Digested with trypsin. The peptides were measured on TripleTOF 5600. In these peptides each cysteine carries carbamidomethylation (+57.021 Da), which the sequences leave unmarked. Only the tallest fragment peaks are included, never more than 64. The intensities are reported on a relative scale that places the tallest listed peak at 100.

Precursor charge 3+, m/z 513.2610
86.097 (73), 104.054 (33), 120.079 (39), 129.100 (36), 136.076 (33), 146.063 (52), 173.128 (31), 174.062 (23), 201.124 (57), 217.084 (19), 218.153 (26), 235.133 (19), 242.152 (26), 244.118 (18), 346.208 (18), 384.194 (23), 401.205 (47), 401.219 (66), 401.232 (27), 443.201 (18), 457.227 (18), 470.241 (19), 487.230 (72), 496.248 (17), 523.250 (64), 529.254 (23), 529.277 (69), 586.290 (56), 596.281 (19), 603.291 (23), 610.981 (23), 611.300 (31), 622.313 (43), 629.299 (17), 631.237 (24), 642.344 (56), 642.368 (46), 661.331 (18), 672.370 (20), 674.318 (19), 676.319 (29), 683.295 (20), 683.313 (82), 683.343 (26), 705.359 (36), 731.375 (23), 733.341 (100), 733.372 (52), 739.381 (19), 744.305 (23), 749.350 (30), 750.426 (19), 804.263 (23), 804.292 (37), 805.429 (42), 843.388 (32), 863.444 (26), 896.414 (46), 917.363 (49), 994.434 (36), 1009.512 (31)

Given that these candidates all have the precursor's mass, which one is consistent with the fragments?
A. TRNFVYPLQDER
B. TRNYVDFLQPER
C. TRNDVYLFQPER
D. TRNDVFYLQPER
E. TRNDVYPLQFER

Which one? D, TRNDVFYLQPER. Counting the matched b and y ions gives 0 for A, 6 for B, 7 for C, 10 for D and 4 for E.

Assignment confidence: 99%
Labelled peaks:
  86.097 imm. L/I
  120.079 imm. F
  136.076 imm. Y
  244.118 b4^2+
  384.194 y3-NH3
  401.219 y3
  487.230 b4
  496.248 b8-H2O^2+
  529.277 y4
  586.290 b5
  642.368 y5
  733.372 b6
  805.429 y6
  896.414 b7
  1009.512 b8